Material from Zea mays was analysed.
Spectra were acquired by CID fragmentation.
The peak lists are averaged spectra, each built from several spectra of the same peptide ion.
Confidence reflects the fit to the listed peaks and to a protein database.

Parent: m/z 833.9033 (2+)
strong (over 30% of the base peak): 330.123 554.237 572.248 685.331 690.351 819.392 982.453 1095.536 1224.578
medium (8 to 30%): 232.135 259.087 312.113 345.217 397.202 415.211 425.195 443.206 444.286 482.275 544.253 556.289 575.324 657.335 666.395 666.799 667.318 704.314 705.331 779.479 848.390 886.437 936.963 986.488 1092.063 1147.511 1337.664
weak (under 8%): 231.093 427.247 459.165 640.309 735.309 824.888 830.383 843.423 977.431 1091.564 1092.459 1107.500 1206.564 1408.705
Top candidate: EEALELYEDMVLGR (confidence 0.99)
Molecular formula: C72H115N17O26S
Bonds covered: 11 of 13
Stretches of unproven order: G13-R14
Identified fragments: y2 (232.135); y3 (345.217); y4 (444.286); y5 (575.324); y6 (690.351); y7 (819.392); y8 (982.453); y9 (1095.536); y10 (1224.578); y11 (1337.664); y12 (1408.705); b2 (259.087); b3 (330.123); b4 (443.206); b5 (572.248); b6 (685.331); b7 (848.390); b8 (977.431); b9 (1092.459); y10-H2O (1206.564); b3-H2O (312.113); b4-H2O (425.195); b5-H2O (554.237); b6-H2O (667.318); b7-H2O (830.383); a2 (231.093); a4 (415.211); a5 (544.253); a6 (657.335); prec-H2O 2+ (824.888); ALEL internal (427.247)